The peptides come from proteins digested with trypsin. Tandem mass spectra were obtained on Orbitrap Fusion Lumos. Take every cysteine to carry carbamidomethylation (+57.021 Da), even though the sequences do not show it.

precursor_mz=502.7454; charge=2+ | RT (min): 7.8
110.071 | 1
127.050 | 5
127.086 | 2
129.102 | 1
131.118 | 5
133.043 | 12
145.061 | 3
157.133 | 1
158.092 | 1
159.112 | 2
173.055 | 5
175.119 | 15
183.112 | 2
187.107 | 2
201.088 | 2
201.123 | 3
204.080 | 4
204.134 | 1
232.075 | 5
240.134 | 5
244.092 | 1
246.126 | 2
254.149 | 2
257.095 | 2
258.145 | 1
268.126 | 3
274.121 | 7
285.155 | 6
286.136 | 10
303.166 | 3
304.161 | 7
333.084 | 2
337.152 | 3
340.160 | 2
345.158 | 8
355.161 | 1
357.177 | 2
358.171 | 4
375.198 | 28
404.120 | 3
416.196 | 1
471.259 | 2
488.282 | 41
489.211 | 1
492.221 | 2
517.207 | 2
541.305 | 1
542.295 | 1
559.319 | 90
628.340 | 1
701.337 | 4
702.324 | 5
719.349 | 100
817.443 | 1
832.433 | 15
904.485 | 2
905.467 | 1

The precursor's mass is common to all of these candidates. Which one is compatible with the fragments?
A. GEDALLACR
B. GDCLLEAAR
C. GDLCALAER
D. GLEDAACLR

C, sequence GDLCALAER.

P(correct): 99%
Explained peaks:
imm C(cam): 133.04
a2: 145.06
y1-NH3: 158.09
b2: 173.06
y1: 175.12
int. AE: 201.09
int. CA-CO: 204.08
int. CA: 232.08
int. LC-CO: 246.13
a3: 258.15
b3-H2O: 268.13
int. LC: 274.12
b3: 286.14
y2: 304.16
int. LCA: 345.16
y3-NH3: 358.17
y3: 375.20
int. CALA: 416.20
y4-NH3: 471.26
y4: 488.28
a5: 489.21
b5: 517.21
y5-H2O: 541.31
y5-NH3: 542.30
y5: 559.32
y6-NH3: 702.32
y6: 719.35
y7: 832.43